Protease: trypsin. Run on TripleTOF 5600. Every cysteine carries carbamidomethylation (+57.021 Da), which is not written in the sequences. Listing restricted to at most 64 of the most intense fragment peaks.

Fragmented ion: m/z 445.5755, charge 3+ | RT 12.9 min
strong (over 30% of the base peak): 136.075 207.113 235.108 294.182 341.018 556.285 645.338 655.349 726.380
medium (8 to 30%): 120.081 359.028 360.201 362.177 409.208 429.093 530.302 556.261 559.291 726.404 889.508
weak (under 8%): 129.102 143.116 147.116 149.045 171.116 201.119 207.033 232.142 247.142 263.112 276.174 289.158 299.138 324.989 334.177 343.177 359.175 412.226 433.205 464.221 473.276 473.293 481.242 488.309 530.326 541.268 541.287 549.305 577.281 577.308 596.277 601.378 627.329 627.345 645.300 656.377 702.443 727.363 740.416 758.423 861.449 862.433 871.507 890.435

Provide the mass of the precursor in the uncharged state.
That works out to 1333.705 Da: (m/z − 1.00728) × 3.

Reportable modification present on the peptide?
No.

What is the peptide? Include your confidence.
* FTQSLIDGLQGR [99%]

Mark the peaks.
mz,ion
120.081,imm. F
232.142,y2
343.177,y3-NH3
359.175,b3-H2O
360.201,y3
464.221,b4
473.276,y4
530.302,y5
549.305,a5
559.291,b5-H2O
577.308,b5
627.329,y6-H2O
645.338,y6
740.416,y7-H2O
758.423,y7
862.433,b8
871.507,y8

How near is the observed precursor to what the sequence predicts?
The calculated m/z is 445.5736, so the error is +4.2 ppm.

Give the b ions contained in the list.
b4, b5 and b8.

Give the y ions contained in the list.
y2, y3, y4, y5, y6, y7 and y8.